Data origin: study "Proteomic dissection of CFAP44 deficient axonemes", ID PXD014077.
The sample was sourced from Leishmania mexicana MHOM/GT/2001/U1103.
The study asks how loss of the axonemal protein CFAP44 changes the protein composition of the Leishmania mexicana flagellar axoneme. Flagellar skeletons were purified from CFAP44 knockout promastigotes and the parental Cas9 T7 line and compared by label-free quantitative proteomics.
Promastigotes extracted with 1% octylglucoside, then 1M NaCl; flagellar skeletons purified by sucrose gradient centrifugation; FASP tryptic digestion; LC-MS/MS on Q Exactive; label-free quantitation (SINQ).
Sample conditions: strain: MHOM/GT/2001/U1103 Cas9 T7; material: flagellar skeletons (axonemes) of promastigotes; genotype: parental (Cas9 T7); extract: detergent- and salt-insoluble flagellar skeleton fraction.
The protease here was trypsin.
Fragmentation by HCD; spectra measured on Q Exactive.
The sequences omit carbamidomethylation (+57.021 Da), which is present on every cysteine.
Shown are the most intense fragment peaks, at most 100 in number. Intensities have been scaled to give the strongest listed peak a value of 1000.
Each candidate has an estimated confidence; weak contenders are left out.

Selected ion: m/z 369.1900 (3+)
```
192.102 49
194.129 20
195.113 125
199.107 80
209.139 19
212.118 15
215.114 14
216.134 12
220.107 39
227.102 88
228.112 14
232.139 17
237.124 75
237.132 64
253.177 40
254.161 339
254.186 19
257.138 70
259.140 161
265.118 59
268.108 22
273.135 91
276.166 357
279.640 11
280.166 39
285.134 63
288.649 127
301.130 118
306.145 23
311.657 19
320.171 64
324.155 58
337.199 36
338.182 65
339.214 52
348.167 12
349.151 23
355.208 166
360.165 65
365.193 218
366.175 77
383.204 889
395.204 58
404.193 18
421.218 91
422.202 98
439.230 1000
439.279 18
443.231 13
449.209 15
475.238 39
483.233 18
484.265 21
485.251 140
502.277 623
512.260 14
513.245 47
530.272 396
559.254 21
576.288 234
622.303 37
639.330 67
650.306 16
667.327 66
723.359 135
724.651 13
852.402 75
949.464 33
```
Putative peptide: RPEFHYTR, probability 99%
Modified residues: none | Precursor error: +1.5 ppm | Bond coverage: 6 of 7 | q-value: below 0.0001 | Protein match: Flagellar attachment zone protein 1 conserved domain-containing protein (LMXM_26_1960, E9AYH6) | Protein positions: 506-513 | Taxon: Leishmania mexicana | Observed mass: 1104.548 Da | Residues the ladder does not order: T7-R8
What each peak is:
439.23 → y3
383.20 → b3
502.28 → a4
530.27 → b4
276.17 → y2
254.16 → b2
576.29 → y4
365.19 → b3-H2O
355.21 → a3
259.14 → y2-NH3
723.36 → y5
288.65 → y4²⁺
301.13 → int. HY
422.20 → y3-NH3
273.14 → int. HY-CO
421.22 → y3-H2O
227.10 → int. PE
199.11 → int. PE-CO
366.18 → b3-NH3
237.12 → int. YT-CO
852.40 → y6
257.14 → int. FH-CO
667.33 → b5
237.13 → b2-NH3
285.13 → int. FH
265.12 → int. YT
192.10 → b3²⁺
513.25 → b4-NH3
949.46 → y7
559.25 → y4-NH3
650.31 → b5-NH3
512.26 → b4-H2O
279.64 → y4-H2O²⁺